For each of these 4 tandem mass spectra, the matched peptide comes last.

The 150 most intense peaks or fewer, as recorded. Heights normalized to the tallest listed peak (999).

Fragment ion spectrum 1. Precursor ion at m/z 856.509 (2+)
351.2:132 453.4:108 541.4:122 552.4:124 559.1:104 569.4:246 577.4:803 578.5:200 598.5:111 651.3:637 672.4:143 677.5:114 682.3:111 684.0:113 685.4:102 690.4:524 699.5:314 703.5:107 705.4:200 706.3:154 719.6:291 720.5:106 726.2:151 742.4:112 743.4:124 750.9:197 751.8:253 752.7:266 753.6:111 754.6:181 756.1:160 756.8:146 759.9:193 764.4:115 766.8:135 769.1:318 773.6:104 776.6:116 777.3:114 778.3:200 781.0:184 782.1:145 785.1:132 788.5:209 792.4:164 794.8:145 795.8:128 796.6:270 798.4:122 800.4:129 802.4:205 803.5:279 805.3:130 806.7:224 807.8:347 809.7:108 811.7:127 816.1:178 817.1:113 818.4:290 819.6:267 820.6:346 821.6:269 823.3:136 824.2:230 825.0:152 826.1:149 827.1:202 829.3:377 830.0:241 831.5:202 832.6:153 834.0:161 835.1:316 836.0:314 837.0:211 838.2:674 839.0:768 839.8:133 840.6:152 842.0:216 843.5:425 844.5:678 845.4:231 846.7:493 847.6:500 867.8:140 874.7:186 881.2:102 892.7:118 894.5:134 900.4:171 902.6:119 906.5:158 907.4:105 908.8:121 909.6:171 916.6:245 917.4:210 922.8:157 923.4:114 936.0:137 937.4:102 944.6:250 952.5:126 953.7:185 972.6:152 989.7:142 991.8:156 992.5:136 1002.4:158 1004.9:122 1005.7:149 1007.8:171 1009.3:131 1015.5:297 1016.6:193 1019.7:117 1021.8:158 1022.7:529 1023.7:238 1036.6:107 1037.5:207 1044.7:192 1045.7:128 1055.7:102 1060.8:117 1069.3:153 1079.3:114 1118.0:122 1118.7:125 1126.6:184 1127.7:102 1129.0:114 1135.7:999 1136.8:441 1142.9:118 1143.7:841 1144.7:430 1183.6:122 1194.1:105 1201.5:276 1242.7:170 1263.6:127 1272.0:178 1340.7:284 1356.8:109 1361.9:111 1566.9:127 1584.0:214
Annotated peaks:
  351.2 y3+ +GFK
  577.4 y5+ +PE
  690.4 y6+ +L
  803.5 y7+ +I
  916.6 y8+ +L
  1143.7 y11+ +GAV
  1242.7 y12+ +V
  1356.8 y13+ +N
  1584.0 y16+ +GGL
  569.4 b6+
  909.6 b10+
  1022.7 b11+ +I
  1135.7 b12+ +L
  1361.9 b14+ +PE
  1126.6 y11-NH3+
  1566.9 y16-NH3+
  552.4 b6-NH3+
  1118.7 b12-NH3+
  541.4 a6+
  847.6 p-H2O++
  578.5 y5+ iso1
  1023.7 b11+ iso1
  1127.7 y11-NH3+ iso1
  1136.8 b12+ iso1
  1144.7 y11+ iso1
Peptide matches:
#1 KGGLNVGAVLILPEGFK (secure, 99%)
Intensity explained: 25%
Neutral mass: 1711.003 Da
Residues whose order the peaks leave open: G2-L4, G7-V9, P13-E14, G15-K17

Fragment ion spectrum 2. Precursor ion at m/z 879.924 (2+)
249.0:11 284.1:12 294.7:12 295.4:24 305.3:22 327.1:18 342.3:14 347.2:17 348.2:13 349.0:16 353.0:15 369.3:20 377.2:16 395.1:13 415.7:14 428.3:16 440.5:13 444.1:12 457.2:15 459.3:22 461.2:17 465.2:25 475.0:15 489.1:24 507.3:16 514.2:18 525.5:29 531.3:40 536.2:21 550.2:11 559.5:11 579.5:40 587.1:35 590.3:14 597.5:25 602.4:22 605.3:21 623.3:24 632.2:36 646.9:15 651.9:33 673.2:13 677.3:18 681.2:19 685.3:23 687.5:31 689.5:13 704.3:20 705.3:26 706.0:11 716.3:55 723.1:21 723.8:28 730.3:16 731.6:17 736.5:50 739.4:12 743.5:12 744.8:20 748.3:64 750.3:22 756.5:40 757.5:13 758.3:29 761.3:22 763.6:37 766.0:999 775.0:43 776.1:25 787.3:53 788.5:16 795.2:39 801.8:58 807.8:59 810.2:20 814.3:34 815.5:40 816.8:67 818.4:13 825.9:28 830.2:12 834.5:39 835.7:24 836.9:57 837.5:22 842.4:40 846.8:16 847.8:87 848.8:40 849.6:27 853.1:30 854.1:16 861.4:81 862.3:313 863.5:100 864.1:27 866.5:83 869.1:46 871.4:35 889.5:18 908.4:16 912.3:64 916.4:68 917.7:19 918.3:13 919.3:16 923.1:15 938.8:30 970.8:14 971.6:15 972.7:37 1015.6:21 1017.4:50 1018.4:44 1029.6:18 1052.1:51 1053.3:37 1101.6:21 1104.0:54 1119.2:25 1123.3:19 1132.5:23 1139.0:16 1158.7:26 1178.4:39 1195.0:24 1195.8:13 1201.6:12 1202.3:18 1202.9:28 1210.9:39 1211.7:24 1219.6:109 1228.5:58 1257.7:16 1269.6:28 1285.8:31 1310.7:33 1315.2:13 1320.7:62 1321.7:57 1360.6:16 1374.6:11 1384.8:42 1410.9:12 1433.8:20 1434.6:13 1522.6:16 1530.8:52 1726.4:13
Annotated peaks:
  531.3 y5+
  602.4 y6+ +A
  716.3 y7+ +N
  787.3 y8+ +A
  916.4 y9+ +E
  1017.4 y10+ +T
  1219.6 y12+ +TT
  1320.7 y13+ +T
  1433.8 y14+ +L
  1530.8 y15+ +P
  766.0 y15++
  1228.5 b12+
  1285.8 b13+ +G
  1101.6 y11-NH3+
  623.3 b6-H2O+
  1211.7 b12-NH3+
  788.5 y8+ iso1
  1321.7 y13+ iso1
Peptide matches:
#1 EVPLTTTTEANAGPDDK (secure, 99%)
Intensity explained: 32%
Protein match: NADH:ubiquinone reductase (non-electrogenic) (KP509_27G012100, A0A8T2RDX9)
Protein's organism: Ceratopteris richardii
Neutral mass: 1757.833 Da
Residues whose order the peaks leave open: E1-V2, P14-K17

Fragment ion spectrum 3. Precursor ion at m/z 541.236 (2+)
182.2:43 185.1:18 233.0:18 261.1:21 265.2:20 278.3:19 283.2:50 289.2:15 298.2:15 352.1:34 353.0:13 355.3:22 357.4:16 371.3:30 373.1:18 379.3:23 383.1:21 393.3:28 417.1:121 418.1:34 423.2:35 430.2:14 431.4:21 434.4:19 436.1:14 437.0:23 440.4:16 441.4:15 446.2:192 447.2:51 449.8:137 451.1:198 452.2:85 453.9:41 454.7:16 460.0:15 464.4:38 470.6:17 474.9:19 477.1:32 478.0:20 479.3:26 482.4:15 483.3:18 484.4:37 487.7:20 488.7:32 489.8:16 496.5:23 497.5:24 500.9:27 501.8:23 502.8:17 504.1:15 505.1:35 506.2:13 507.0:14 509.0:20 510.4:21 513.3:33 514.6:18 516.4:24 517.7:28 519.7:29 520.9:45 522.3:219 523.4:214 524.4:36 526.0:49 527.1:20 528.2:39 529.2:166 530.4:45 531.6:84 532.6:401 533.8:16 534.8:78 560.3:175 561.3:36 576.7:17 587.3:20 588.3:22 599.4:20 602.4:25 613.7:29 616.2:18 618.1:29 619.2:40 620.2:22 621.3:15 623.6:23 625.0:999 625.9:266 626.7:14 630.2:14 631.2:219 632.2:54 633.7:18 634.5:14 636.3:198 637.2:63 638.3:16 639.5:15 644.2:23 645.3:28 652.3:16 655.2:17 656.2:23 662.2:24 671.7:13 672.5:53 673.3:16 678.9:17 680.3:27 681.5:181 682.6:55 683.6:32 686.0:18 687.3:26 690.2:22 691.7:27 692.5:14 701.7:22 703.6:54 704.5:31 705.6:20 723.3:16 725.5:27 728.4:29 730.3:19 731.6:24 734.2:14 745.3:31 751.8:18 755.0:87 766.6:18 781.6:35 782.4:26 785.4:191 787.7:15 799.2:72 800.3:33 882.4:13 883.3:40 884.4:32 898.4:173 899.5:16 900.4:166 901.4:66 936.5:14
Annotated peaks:
  182.2 y1+ +Y
  283.2 y2+ +T
  446.2 y3+ +Y
  560.3 y4+ +N
  631.2 y5+ +A
  352.1 b3+ +GM(+15.99)F
  451.1 b4+ +V
  522.3 b5+ +A
  636.3 b6+ +N
  799.2 b7+ +Y
  900.4 b8+ +T
  619.2 b6-NH3+
  883.3 b8-NH3+
  532.6 p-H2O++
  447.2 y3+ iso1
  561.3 y4+ iso1
  620.2 b6-NH3+ iso1
  632.2 y5+ iso1
  637.2 b6+ iso1
  800.3 b7+ iso1
  901.4 b8+ iso1
Peptide matches:
#1 GM(+15.99)FVANYTY (secure, 99%)
Intensity explained: 30%
Neutral mass: 1080.457 Da
Residues whose order the peaks leave open: G1-F3

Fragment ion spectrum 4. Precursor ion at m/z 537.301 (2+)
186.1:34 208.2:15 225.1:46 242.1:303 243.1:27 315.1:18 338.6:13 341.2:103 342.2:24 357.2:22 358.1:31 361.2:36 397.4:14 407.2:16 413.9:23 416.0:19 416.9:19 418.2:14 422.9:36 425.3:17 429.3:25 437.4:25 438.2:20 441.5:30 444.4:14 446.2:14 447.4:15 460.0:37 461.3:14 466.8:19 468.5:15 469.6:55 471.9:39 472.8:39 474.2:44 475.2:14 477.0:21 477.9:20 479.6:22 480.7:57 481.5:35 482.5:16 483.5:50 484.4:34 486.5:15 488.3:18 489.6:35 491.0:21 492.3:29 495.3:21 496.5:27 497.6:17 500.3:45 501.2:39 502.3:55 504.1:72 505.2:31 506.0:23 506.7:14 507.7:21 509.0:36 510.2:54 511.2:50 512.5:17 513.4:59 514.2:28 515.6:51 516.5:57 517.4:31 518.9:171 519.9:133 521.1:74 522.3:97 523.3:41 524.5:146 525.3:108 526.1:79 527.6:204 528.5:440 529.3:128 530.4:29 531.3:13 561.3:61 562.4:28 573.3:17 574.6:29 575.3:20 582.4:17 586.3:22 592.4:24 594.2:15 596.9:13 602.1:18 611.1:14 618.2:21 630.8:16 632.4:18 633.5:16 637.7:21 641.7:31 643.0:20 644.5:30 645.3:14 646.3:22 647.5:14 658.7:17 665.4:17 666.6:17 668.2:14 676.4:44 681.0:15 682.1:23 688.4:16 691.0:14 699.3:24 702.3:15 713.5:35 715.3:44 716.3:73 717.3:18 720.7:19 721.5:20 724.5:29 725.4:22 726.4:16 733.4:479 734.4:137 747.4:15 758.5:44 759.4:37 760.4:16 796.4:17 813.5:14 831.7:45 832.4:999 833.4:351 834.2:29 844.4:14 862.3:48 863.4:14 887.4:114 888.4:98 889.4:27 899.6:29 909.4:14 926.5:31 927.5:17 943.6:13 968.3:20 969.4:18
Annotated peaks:
  361.2 y3+ +SVR
  561.3 y5+ +SL
  676.4 y6+ +D
  733.4 y7+ +G
  832.4 y8+ +V
  242.1 b2+ +LQ
  341.2 b3+ +V
  715.3 y7-H2O+
  716.3 y7-NH3+
  225.1 b2-NH3+
  495.3 b5-H2O+
  528.5 p-H2O++
  529.3 p-NH3++
  562.4 y5+ iso1
  717.3 y7-NH3+ iso1
  734.4 y7+ iso1
  833.4 y8+ iso1
Peptide matches:
#1 LQVGDSLSVR (secure, 99%)
Intensity explained: 43%
Neutral mass: 1072.587 Da
Residues whose order the peaks leave open: L1-Q2, S6-L7, S8-R10

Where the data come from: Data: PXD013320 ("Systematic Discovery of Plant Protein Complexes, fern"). Species sampled: Ceratopteris richardii. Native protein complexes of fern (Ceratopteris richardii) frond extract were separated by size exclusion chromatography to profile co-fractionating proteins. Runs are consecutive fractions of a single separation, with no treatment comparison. Cleavage enzyme: trypsin. The measurements were made on Orbitrap Fusion. MS2 resolution: low (0.5 m/z tolerance).